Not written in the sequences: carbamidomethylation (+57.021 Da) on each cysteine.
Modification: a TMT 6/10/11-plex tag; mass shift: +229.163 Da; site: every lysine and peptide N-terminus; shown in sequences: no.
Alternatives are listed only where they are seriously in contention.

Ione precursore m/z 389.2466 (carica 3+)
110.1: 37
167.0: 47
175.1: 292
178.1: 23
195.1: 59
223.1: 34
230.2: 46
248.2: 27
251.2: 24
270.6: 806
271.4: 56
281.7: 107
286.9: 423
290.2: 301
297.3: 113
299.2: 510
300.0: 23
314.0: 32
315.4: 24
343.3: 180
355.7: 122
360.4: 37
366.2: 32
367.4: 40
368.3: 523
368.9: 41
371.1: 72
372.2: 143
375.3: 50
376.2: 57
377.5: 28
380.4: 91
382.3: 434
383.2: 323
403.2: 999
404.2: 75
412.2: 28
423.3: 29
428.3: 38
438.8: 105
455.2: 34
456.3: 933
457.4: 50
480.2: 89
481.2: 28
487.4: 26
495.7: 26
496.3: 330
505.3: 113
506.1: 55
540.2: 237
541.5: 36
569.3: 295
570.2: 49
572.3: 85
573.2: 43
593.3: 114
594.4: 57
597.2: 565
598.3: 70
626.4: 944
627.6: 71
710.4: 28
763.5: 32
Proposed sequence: IIIGHLDR
Confidence in the match: 0.99
Could also be: -
Modified residues: only the fixed ones
Formula: C50[13C]4H93N14[15N]O13
Mass error: -0.2 ppm
From protein: polynucleotide adenylyltransferase (PAPYR_7757, A0ABQ8UFN2)
Position in protein: 60-67
Organism: Paratrimastix pyriformis
Order not shown by the fragments: none
Labelled peaks:
403.2 → y(3)+
626.4 → b(4)+
456.3 → b(2)+
270.6 → y(4)++
597.2 → y(5)+
299.2 → y(5)++
382.3 → b(5)++
496.3 → b(7)++
290.2 → y(2)+
569.3 → b(3)+
175.1 → y(1)+
540.2 → y(4)+
343.3 → b(1)+
355.7 → y(6)++
438.8 → b(6)++
404.2 → y(3)+ iso1
598.3 → y(5)+ iso1
457.4 → b(2)+ iso1
570.2 → b(3)+ iso1
428.3 → a(2)+
110.1 → H immonium
541.5 → a(3)+
763.5 → b(5)+
412.2 → y(7)++
710.4 → y(6)+

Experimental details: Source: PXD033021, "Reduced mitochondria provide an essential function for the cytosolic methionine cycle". The biological source of the sample is Paratrimastix pyriformis. Sample conditions: material: cells; tmt channels: differential centrifugation subcellular fractions (LOPIT). The peptides result from digestion with trypsin. Instrument used: Orbitrap Fusion. Fragmentation used: CID. Fragments were measured at unit resolution, so match them within 0.5 m/z.